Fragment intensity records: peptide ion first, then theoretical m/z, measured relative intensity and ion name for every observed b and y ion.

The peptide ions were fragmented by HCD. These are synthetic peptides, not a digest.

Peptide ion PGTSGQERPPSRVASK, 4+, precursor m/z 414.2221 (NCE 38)
147.113 = 11 [y1]; 155.081 = 16 [b2]; 234.145 = 7 [y2]; 256.129 = 3 [b3];
305.182 = 3 [y3]; 372.722 = 3 [y7 2+]; 404.250 = 3 [y4]; 421.248 = 6 [y8 2+];
466.920 = 6 [y13 3+]; 499.299 = 11 [y9 2+]; 563.820 = 15 [y10 2+]; 627.849 = 14 [y11 2+];
656.360 = 65 [y12 2+]; 699.876 = 100 [y13 2+]; 744.436 = 9 [y7]; 841.489 = 25 [y8]

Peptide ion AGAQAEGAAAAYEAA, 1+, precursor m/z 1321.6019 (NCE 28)
200.103 = 17 [b3]; 328.162 = 19 [b4]; 399.199 = 23 [b5]; 453.198 = 28 [y4];
528.241 = 45 [b6]; 585.263 = 23 [b7]; 656.300 = 68 [b8]; 727.337 = 100 [b9];
798.374 = 91 [b10]; 869.411 = 89 [b11]; 1032.474 = 32 [b12]; 1161.517 = 25 [b13]

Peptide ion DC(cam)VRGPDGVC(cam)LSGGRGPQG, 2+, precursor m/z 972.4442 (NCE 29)
276.065 = 6 [b2]; 301.151 = 7 [y3]; 358.172 = 7 [y4]; 514.273 = 2 [y5];
531.234 = 9 [b4]; 588.256 = 3 [b5]; 628.316 = 3 [y7]; 685.309 = 9 [b6];
707.331 = 2 [y15 2+]; 715.348 = 4 [y8]; 793.862 = 18 [b15 2+]; 800.336 = 85 [b7];
822.372 = 6 [b16 2+]; 828.432 = 3 [y9]; 834.915 = 5 [y17 2+]; 914.931 = 100 [y18 2+];
934.928 = 6 [b18 2+]; 988.463 = 7 [y10]; 1144.553 = 70 [y12]; 1356.632 = 4 [y14];
1413.654 = 7 [y15]

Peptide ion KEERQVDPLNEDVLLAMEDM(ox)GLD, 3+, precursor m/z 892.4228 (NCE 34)
134.045 = 7 [y1]; 247.129 = 23 [y2]; 258.145 = 4 [b2]; 304.150 = 10 [y3];
385.711 = 4 [b6 2+]; 387.187 = 4 [b3]; 443.225 = 30 [b7 2+]; 451.186 = 9 [y4];
491.751 = 8 [b8 2+]; 548.293 = 24 [b9 2+]; 566.213 = 5 [y5]; 605.315 = 17 [b10 2+];
669.836 = 15 [b11 2+]; 671.347 = 6 [b5]; 695.255 = 5 [y6]; 727.350 = 98 [b12 2+];
770.416 = 18 [b6]; 776.884 = 87 [b13 2+]; 833.426 = 97 [b14 2+]; 885.442 = 100 [b7];
889.968 = 57 [b15 2+]; 925.486 = 69 [b16 2+]; 982.495 = 5 [b8]; 991.007 = 17 [b17 2+];
1055.528 = 6 [b18 2+]; 1095.579 = 12 [b9]; 1113.041 = 16 [b19 2+]; 1209.622 = 6 [b10]